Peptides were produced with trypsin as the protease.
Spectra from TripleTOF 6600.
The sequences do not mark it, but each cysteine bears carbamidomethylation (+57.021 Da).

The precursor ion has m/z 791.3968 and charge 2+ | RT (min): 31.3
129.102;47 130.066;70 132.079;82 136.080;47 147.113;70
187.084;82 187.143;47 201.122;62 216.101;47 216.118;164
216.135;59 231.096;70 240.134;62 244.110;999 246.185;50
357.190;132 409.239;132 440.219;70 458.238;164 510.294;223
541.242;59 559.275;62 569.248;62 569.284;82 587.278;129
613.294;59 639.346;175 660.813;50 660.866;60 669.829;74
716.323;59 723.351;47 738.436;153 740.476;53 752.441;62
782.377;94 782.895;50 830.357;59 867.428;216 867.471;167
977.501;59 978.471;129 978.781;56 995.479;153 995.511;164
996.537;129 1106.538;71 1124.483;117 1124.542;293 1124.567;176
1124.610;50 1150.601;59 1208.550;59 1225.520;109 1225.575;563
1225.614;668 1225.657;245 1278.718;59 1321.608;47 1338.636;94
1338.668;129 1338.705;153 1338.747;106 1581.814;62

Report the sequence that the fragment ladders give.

The precursor is at m/z 791.3968, its charge is 2+, and its neutral mass is 1580.779 Da.

Beginning at water plus a proton (19.018), read the y ions from the C-terminus:
y1 147.113: +128.095 = K
y2 246.185: +99.072 = V
y3 409.239: +163.054 = Y
y4 510.294: +101.055 = T
y5 639.346: +129.052 = E
y 995.511: +356.165 = an open gap
y 1124.542: +129.031 = E
y 1338.668: +214.126 = a mass that would fit L/I + T
Remainder from the last y ion to MH+: 243.12 = a mass that would fit D + K, or G + W, or R + S

The b series goes from the N-terminus, and its starting value is a proton (1.007):
b2 244.110: +243.103 = a mass that would fit D + K, or D + Q, or E + N, or G + W
b3 357.190: +113.080 = L/I
b4 458.238: +101.048 = T
b5 587.278: +129.040 = E
b7 830.357: +243.079 = a mass that would fit D + Q, or E + N

Across the two ladders, b 830.357 to the complement of y 639.346: 113.09 = L/I

Putting the steps together: <gap 243.103>LTE<gap 243.079>LETYVK. This is not a full sequence. L stands for leucine or isoleucine, which have the same mass.

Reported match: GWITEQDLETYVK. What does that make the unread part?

GW weighs 243.101, for the gap of 243.103.
QD weighs 243.086, for the gap of 243.079.
The whole peptide comes to 1580.772 Da, against 1580.779 measured.

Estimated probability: 0.99
Matched peaks: 129.10 y1-H2O | 147.11 y1 | 231.10 internal TE | 244.11 b2 | 246.19 y2 | 357.19 b3 | 409.24 y3 | 458.24 b4 | 510.29 y4 | 587.28 b5 | 613.29 y10²⁺ | 639.35 y5 | 782.38 p-H2O²⁺ | 782.90 p-NH3²⁺ | 830.36 b7 | 977.50 y8-H2O | 978.47 y8-NH3 | 995.51 y8 | 1106.54 y9-H2O | 1124.54 y9 | 1208.55 y10-NH3 | 1225.61 y10 | 1338.67 y11